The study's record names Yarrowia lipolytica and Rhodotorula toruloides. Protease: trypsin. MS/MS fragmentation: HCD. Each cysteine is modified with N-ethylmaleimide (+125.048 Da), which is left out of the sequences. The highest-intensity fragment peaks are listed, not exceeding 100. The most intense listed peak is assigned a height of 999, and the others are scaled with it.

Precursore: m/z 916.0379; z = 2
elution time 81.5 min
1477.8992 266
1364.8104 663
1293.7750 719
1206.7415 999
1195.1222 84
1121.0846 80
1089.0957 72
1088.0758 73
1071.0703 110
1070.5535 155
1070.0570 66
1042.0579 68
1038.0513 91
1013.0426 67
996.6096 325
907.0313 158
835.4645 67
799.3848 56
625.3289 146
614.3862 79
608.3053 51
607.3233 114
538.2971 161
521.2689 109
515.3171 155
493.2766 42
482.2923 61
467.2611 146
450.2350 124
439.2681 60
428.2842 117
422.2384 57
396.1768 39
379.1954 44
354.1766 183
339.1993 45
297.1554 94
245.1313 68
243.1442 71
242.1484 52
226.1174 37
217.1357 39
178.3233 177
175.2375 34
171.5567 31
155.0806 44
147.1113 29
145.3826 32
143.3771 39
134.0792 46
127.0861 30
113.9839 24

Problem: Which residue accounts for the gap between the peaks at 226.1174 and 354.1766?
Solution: The separation is 128.0592, consistent with glutamine (Q) at residue mass 128.0586.

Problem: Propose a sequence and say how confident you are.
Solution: GPAQLASPLPATIVSPLAK - 0.99

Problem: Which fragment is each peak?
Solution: {"1206.7415": "y_12", "1293.7750": "y_13", "1364.8104": "y_14", "996.6096": "y_10", "1477.8992": "y_15", "354.1766": "b_4", "538.2971": "b_6", "907.0313": "precursor-18^2", "515.3171": "y_5", "625.3289": "b_7", "467.2611": "b_5", "450.2350": "b_5-17", "428.2842": "y_4", "607.3233": "b_7-18", "521.2689": "b_6-17", "297.1554": "internal PAQ", "614.3862": "y_6", "835.4645": "b_9", "482.2923": "internal PATIV", "439.2681": "a_5", "242.1484": "internal QL", "608.3053": "b_7-17", "155.0806": "b_2", "226.1174": "b_3", "127.0861": "a_2", "147.1113": "y_1"}

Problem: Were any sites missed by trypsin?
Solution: Zero missed sites.

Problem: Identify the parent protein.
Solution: CDP-diacylglycerol--glycerol-3-phosphate 3-phosphatidyltransferase (AAT19DRAFT_12596, A0A2T0AGP1, Rhodotorula toruloides), residues 333 to 351 (not unique: other genes encoding it, 1).

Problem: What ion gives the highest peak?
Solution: m/z 1206.7415: y_12, the last 12 residues (PLPATIVSPLAK), charge 1+.